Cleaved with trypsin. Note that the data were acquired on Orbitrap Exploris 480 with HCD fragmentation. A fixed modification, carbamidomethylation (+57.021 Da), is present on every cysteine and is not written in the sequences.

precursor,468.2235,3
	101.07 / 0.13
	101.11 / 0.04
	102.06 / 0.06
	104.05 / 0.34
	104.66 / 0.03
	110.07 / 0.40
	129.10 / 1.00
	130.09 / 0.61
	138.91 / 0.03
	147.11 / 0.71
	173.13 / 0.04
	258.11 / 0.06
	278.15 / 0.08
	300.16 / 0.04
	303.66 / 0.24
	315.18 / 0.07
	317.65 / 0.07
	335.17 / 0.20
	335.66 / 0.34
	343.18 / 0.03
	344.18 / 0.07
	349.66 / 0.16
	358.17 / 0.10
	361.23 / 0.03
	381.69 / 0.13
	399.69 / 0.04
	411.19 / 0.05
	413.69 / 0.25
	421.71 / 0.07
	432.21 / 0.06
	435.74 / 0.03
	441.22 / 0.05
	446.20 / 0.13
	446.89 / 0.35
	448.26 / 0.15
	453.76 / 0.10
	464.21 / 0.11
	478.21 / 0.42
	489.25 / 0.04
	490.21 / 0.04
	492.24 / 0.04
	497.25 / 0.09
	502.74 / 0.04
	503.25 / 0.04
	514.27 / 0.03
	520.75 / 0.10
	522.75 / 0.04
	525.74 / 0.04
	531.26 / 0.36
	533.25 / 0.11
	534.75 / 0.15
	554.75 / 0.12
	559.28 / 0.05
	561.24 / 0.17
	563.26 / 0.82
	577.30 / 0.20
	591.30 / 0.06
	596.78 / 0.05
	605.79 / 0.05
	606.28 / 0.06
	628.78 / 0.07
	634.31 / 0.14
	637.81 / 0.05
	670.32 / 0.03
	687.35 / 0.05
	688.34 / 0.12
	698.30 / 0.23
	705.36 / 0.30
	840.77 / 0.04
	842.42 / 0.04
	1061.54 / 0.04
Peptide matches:
#1 GREM[+15.9949]AHQELGMK (0.99)
Precursor mass error: -0.5 ppm
Explained intensity: 75%
Bond coverage: 9 of 11
Order taken from the database: G1-E3
Matched peaks: 147.11 y1, 278.15 y2, 335.17 y3, 448.26 y4, 577.30 y5, 705.36 y6, 842.42 y7, 421.71 y7^2+, 343.18 b3, 490.21 b4, 561.24 b5, 698.30 b6, 349.66 b6^2+, 413.69 b7^2+, 478.21 b8^2+, 534.75 b9^2+, 563.26 b10^2+, 628.78 b11^2+, 129.10 y1-H2O, 130.09 y1-NH3, 687.35 y6-H2O, 688.34 y6-NH3, 344.18 y6-H2O^2+, 497.25 b5-CH4SO, 634.31 b6-CH4SO, 525.74 b9-H2O^2+, 554.75 b10-NH3^2+, 315.18 a3, 533.25 a5, 446.89 parent-CH4SO^3+, 258.11 int(QE), 300.16 int(ELG), 101.07 imm. Q, 101.11 imm. K, 102.06 imm. E, 104.05 imm. M, 110.07 imm. H